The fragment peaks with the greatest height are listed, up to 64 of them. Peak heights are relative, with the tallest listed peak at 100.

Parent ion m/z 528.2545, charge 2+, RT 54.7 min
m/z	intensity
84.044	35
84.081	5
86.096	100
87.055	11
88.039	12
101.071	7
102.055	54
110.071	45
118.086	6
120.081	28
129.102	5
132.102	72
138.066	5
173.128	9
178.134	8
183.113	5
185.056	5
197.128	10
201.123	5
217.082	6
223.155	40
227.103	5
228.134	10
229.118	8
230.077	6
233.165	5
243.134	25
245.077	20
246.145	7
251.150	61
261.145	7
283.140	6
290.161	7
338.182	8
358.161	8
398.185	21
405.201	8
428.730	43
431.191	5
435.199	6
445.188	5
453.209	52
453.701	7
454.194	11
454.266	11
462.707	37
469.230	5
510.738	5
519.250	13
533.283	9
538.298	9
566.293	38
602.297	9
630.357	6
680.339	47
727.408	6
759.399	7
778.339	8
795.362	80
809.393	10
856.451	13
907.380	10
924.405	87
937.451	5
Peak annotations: [(132.10, "y1"), (261.15, "y2"), (251.15, "b2"), (338.18, "b3"), (453.21, "b4"), (566.29, "b5"), (680.34, "b6"), (795.36, "b7"), (398.19, "b7++"), (924.41, "b8"), (462.71, "b8++"), (243.13, "y2-H2O"), (358.16, "y3-H2O"), (435.20, "b4-H2O"), (778.34, "b7-NH3"), (907.38, "b8-NH3"), (453.70, "b8-H2O++"), (454.19, "b8-NH3++"), (223.16, "a2"), (538.30, "a5"), (519.25, "parent-H2O++"), (173.13, "int LS-CO"), (183.11, "int LS-H2O"), (201.12, "int LS"), (217.08, "int DE-CO"), (228.13, "int LN"), (229.12, "int DL"), (230.08, "int ND"), (245.08, "int DE"), (84.04, "immonium E-H2O"), (86.10, "immonium L/I"), (87.06, "immonium N"), (88.04, "immonium D"), (102.06, "immonium E"), (110.07, "immonium H")]
Best hit: HLSDLNDEL 0.99
PTMs: none | Molecular formula: C44H70N12O18 | Share of listed intensity explained: 79% | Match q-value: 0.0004 | Neutral mass: 1054.494 Da | Residues the ladder does not order: H1-L2

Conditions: Species sampled: Homo sapiens. Sample details: run type: fraction series; strain: SK-N-MC expressing HLA-A*02:01; material: cells; health: Ewing sarcoma; treatment: interferon gamma; dose: 100 IU/mL; time: 24 h; extract: HLA class I peptides (bb7.2 immunoprecipitation); fraction: 8. Protease treatment was omitted before the peptides were measured. Note that the data were acquired on Orbitrap Fusion with HCD fragmentation.